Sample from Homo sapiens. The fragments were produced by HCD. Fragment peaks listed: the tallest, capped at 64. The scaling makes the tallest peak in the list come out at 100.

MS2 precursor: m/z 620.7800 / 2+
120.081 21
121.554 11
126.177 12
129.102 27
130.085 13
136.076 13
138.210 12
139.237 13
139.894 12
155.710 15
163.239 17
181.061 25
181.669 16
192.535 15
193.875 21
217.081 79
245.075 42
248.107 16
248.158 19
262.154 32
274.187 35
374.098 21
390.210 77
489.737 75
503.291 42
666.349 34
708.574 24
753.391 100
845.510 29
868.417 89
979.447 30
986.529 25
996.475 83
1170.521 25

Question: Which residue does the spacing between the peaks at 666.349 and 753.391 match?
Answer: Peak-to-peak difference 87.042; matches serine (S), residue mass 87.032.

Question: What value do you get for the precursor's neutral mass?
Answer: Neutral mass = 2 × (m/z − 1.00728) = 1239.545 Da.

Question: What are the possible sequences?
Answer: DEQDSYIQSR (confidence 0.99)

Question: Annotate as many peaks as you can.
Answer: {"Imm-Y": 136.076, "a2": 217.081, "b2": 245.075, "y2": 262.154, "y3": 390.210, "y8-H2O 2+": 489.737, "y4": 503.291, "y5": 666.349, "y6": 753.391, "y7": 868.417, "y8-NH3": 979.447, "y8": 996.475}